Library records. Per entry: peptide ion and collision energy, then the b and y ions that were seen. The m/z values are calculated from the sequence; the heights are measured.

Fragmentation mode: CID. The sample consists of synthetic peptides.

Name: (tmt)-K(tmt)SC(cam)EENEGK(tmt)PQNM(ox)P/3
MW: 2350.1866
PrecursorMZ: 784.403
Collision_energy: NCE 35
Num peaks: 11
482.270 8 b4++
546.792 11 b5++
602.260 18 y5+
603.813 11 b6++
668.334 24 b7++
696.845 61 b8++
875.474 100 b9++
988.030 11 b11++
1016.540 5 y7+
1045.051 8 b12++
1092.576 3 b5+

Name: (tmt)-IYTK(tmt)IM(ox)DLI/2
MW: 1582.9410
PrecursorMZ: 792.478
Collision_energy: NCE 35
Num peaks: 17
343.254 10 b1+
482.815 9 b4++
489.299 1 y6++
506.318 5 b2+
507.248 1 y4+
539.823 14 y7++
607.365 3 b3+
612.875 9 b6++
620.332 2 y5+
621.354 3 y8++
670.388 100 b7++
726.930 45 b8++
964.623 2 b4+
977.590 2 y6+
1077.707 3 b5+
1078.638 5 y7+
1241.701 12 y8+

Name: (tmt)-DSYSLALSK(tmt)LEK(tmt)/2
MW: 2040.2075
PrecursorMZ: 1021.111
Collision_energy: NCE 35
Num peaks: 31
345.197 5 b1+
376.276 16 y1+
432.229 4 b2+
505.318 7 y2+
588.392 3 y6++
595.292 7 b3+
618.402 9 y3+
623.910 3 y7++
680.452 3 y8++
682.325 13 b4+
712.414 5 b9++
723.968 3 y9++
768.956 4 b10++
795.409 16 b5+
805.500 3 y10++
833.477 20 b11++
849.016 100 y11++
866.446 28 b6+
975.660 16 y4+
979.530 23 b7+
1062.692 32 y5+
1066.562 5 b8+
1175.776 18 y6+
1246.813 23 y7+
1359.898 7 y8+
1423.820 7 b9+
1446.930 9 y9+
1536.904 7 b10+
1609.993 6 y10+
1665.946 23 b11+
1697.025 12 y11+

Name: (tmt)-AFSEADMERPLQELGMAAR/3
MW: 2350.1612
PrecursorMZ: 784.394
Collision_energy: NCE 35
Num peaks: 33
301.207 3 b1+
317.193 1 y3+
448.234 5 y4+
505.255 4 y5+
535.308 3 b3+
543.292 3 y10++
618.339 13 y6+
621.343 15 y11++
633.803 8 b9++
664.350 10 b4+
682.329 4 b10++
685.864 3 y12++
735.387 9 b5+
738.871 11 b11++
747.382 7 y7+
751.384 100 y13++
802.901 7 b12++
808.898 2 y14++
844.416 18 y15++
850.414 42 b6+
867.422 17 b13++
875.440 7 y8+
908.938 3 y16++
923.964 6 b14++
952.475 24 b15++
981.455 4 b7+
988.524 5 y9+
1017.995 12 b16++
1025.988 16 y18++
1053.514 13 b17++
1085.577 22 y10+
1089.032 13 b18++
1110.497 8 b8+

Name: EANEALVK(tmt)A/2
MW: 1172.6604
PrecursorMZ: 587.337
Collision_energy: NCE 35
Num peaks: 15
201.087 1 b2+
315.130 5 b3+
330.236 1 y4++
430.276 4 y6++
444.173 5 b4+
447.313 60 y2+
487.298 9 y7++
515.210 16 b5+
542.814 100 b8++
546.381 47 y3+
628.294 19 b6+
659.465 24 y4+
727.362 20 b7+
730.502 12 y5+
859.545 3 y6+

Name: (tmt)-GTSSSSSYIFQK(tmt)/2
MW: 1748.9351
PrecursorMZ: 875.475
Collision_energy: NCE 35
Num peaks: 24
287.192 4 b1+
376.276 48 y1+
388.239 9 b2+
475.271 12 b3+
504.334 48 y2+
507.795 1 y6++
562.303 14 b4+
649.335 17 b5+
651.403 100 y3+
732.383 2 y11++
736.367 22 b6+
764.487 44 y4+
823.399 27 b7+
927.550 19 y5+
986.463 63 b8+
1014.582 30 y6+
1099.547 72 b9+
1101.614 22 y7+
1188.646 27 y8+
1246.615 41 b10+
1275.678 14 y9+
1362.710 14 y10+
1374.674 33 b11+
1463.758 10 y11+

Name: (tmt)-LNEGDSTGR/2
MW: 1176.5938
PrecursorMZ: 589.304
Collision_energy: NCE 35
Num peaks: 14
175.119 2 y1+
232.140 1 y2+
333.188 1 y3+
343.254 11 b1+
420.220 93 y4+
457.297 11 b2+
535.247 3 y5+
643.361 4 b4+
721.311 4 y7+
758.388 100 b5+
835.354 13 y8+
845.420 7 b6+
946.468 5 b7+
1003.489 7 b8+

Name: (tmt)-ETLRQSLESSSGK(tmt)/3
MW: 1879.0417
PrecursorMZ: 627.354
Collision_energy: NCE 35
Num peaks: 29
359.213 11 b1+
365.226 20 b4++
376.276 13 y1+
429.256 7 b5++
433.297 33 y2+
460.260 7 b2+
472.772 11 b6++
512.280 7 y8++
520.329 36 y3+
529.314 20 b7++
573.345 16 b3+
576.309 2 y9++
593.835 100 b8++
607.361 40 y4+
637.351 9 b9++
654.359 4 y10++
680.867 18 b10++
694.393 80 y5+
710.901 13 y11++
724.383 11 b11++
729.446 2 b4+
752.894 13 b12++
761.425 49 y12++
823.436 18 y6+
936.520 4 y7+
1023.552 7 y8+
1057.620 2 b7+
1151.611 4 y9+
1186.663 4 b8+

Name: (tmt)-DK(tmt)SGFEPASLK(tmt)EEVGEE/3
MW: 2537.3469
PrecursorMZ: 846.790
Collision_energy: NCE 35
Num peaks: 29
345.197 6 b1+
423.758 6 b4++
433.193 3 y4+
497.292 28 b5++
562.235 100 y5+
610.340 16 b7++
645.858 17 b8++
660.348 30 y10++
689.374 11 b9++
691.278 3 y6+
708.875 19 y11++
745.916 9 b10++
773.396 8 y12++
918.957 2 y15++
924.545 16 b11++
989.067 16 b12++
993.577 5 b5+
1048.536 14 y7+
1053.588 11 b13++
1097.586 20 y16++
1103.122 5 b14++
1122.620 22 b6+
1131.633 3 b15++
1161.620 5 y8+
1196.154 3 b16++
1248.652 9 y9+
1290.709 2 b8+
1319.689 3 y10+
1416.742 20 y11+

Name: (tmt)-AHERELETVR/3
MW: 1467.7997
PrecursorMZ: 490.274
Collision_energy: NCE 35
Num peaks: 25
175.119 37 y1+
219.637 3 b2++
252.642 1 y4++
274.187 6 y2+
284.158 6 b3++
301.207 10 b1+
362.209 48 b4++
373.706 3 y6++
375.235 42 y3+
426.730 24 b5++
438.266 31 b2+
451.756 100 y7++
483.272 3 b6++
504.278 11 y4+
516.278 8 y8++
547.793 56 b7++
567.309 35 b3+
584.807 60 y9++
598.317 36 b8++
617.362 21 y5+
647.851 65 b9++
723.410 2 b4+
746.404 27 y6+
852.453 11 b5+
1195.627 2 b8+

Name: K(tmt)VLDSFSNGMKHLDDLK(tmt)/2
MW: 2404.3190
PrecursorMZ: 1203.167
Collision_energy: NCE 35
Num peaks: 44
376.276 37 y1+
457.334 33 b2+
489.360 33 y2+
560.814 6 b8++
570.418 9 b3+
589.324 2 b9++
604.387 20 y3+
614.850 4 y8++
643.360 10 y9++
654.845 2 b10++
685.445 14 b4+
700.382 10 y10++
719.414 4 y4+
743.898 8 y11++
772.477 15 b5+
787.422 5 b12++
817.432 45 y12++
832.498 5 y5+
843.964 13 b13++
860.948 54 y13++
901.477 18 b14++
918.462 15 y14++
919.545 9 b6+
958.991 20 b15++
969.557 6 y6+
975.004 15 y15++
1006.577 6 b7+
1015.533 100 b16++
1024.538 8 y16++
1097.652 14 y7+
1120.620 7 b8+
1177.641 3 b9+
1228.692 2 y8+
1285.714 2 y9+
1308.682 3 b10+
1399.756 5 y10+
1486.789 3 y11+
1573.836 4 b12+
1633.857 1 y12+
1686.920 3 b13+
1720.889 2 y13+
1801.947 6 b14+
1916.974 10 b15+
1949.000 20 y15+

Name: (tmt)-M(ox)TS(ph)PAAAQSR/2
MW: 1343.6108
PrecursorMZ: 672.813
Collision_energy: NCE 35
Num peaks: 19
262.151 4 y2+
350.690 1 y7++
377.206 9 b1+
390.210 8 y3+
461.247 21 y4+
478.253 6 b2+
484.714 5 y9++
532.284 15 y5+
603.321 11 y6+
645.252 19 b3+
700.374 100 y7+
742.304 1 b4+
813.342 7 b5+
867.372 4 y8+
884.379 13 b6+
955.416 3 b7+
968.420 5 y9+
1083.474 5 b8+
1170.506 3 b9+

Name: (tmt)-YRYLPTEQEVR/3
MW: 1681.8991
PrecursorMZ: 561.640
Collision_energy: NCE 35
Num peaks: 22
175.119 8 y1+
274.187 28 y2+
275.171 6 b2++
356.703 3 b3++
381.193 1 y6++
413.245 4 b4++
429.719 5 y7++
461.771 3 b5++
486.261 2 y8++
512.295 6 b6++
531.289 11 y4+
549.335 5 b2+
576.816 14 b7++
640.845 18 b8++
645.844 2 y10++
660.331 4 y5+
705.367 100 b9++
754.901 17 b10++
761.379 4 y6+
825.482 2 b4+
858.432 7 y7+
971.516 2 y8+

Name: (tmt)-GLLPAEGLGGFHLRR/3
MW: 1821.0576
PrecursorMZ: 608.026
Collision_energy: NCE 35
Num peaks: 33
175.119 3 y1+
287.192 4 b1+
291.185 3 y4++
331.220 2 y2+
364.719 3 y5++
393.230 6 y6++
400.276 15 b2+
421.741 7 y7++
444.304 4 y3+
478.283 4 y8++
506.794 100 y9++
513.360 40 b3+
571.315 23 y10++
581.363 44 y4+
610.413 1 b4+
655.360 17 y12++
681.450 17 b5+
689.888 9 b12++
711.902 7 y13++
728.431 5 y5+
746.430 8 b13++
768.444 10 y14++
785.453 3 y6+
810.492 34 b6+
824.480 47 b14++
842.474 4 y7+
867.514 18 b7+
980.598 4 b8+
1012.580 1 y9+
1037.619 2 b9+
1094.641 3 b10+
1241.709 3 b11+
1491.852 1 b13+